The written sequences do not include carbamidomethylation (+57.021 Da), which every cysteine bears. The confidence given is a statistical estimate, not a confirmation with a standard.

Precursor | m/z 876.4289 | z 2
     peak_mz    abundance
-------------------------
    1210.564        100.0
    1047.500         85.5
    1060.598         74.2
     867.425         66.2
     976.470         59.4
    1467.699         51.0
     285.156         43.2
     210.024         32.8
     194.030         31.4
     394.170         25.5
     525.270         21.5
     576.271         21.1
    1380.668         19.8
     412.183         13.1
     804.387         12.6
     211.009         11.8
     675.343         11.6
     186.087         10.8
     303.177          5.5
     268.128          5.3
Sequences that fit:
1) QGVSGLYATAEVSDAQR (prob. 75%)
2) QGVSGLYATAEVSGEQR (prob. 15%)
The fragments do not clearly separate these candidates.
Precursor neutral mass: 1750.843 Da
Peak labels for the first candidate: 186.09 -> b_2, 268.13 -> b_3-NH3, 285.16 -> b_3, 303.18 -> y_2, 412.18 -> b_5-NH3, 525.27 -> b_6-NH3, 576.27 -> y_5, 675.34 -> y_6, 804.39 -> y_7, 867.43 -> prec-H2O++, 976.47 -> y_9, 1047.50 -> y_10, 1210.56 -> y_11, 1380.67 -> y_13, 1467.70 -> y_14

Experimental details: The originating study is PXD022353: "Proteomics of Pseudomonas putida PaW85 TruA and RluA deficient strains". Taxonomy: Pseudomonas putida KT2440. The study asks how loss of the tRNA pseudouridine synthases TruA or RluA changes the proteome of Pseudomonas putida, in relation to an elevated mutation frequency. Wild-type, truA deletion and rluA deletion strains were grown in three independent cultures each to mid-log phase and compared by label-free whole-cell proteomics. Sample details: strain: PaW85 (KT2440 isogenic); material: whole cells; genotype: rluA deletion; medium: M9 glucose + casamino acids; time: mid-log phase. Proteins were proteolysed with trypsin. Instrument for these spectra: LTQ Orbitrap XL.